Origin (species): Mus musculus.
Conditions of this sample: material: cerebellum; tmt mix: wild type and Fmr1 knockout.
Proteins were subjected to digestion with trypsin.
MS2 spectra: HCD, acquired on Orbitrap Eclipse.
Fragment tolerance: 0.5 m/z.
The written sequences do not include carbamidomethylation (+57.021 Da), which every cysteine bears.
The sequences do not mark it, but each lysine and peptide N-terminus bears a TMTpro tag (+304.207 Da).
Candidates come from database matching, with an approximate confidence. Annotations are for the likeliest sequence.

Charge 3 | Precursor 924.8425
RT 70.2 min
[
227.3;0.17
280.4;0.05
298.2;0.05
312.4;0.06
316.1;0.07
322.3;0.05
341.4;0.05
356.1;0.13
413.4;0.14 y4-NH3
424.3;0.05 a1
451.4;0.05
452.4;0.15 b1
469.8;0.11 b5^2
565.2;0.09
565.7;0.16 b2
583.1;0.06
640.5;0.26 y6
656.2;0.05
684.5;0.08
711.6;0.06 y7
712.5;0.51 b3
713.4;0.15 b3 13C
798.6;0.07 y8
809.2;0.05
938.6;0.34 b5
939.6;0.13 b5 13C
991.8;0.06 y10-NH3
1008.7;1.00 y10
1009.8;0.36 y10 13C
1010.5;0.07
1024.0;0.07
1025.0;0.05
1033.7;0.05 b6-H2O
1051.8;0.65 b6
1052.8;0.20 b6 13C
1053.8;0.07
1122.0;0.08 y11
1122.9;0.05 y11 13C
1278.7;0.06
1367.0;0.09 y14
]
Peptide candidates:
1) FLFPELPEEGSTIPLSAPLPTGR	high
Mods: only the fixed ones; Formula: C123[13C]7H203N27[15N]2O37; Calculated monoisotopic mass: 2771.5070 Da; Explained intensity: 78%; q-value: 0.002; Neutral mass: 2771.506 Da